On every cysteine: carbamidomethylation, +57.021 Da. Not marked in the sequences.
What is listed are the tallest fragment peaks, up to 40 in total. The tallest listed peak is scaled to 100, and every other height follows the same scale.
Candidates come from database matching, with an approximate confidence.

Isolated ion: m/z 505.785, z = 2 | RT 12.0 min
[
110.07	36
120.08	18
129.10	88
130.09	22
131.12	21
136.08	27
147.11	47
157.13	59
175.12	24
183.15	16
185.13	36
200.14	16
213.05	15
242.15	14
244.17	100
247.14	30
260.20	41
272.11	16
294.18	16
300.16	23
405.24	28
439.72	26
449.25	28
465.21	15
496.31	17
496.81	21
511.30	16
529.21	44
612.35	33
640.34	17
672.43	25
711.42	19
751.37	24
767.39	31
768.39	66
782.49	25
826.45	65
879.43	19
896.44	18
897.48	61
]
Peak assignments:
147.11	y1
260.20	y2
511.30	y4
612.35	y5
711.42	y6
826.45	y7
897.48	y8
449.25	y8++
185.13	b2
300.16	b3
751.37	b7
129.10	y1-H2O
130.09	y1-NH3
157.13	a2
110.07	imm H
Suggested sequence: IADVTHNLK
Posterior probability: 0.99
PTMs: none | Theoretical neutral mass: 1009.5556 Da | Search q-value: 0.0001 | Source protein: Aminopeptidase (erap2, B1H1J0) | Location: 689-697 | Order taken from the database: H6-N7

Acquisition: Taxonomy: Danio rerio. Proteins were proteolysed with trypsin. MS instrument: Q Exactive HF | fragmentation: HCD.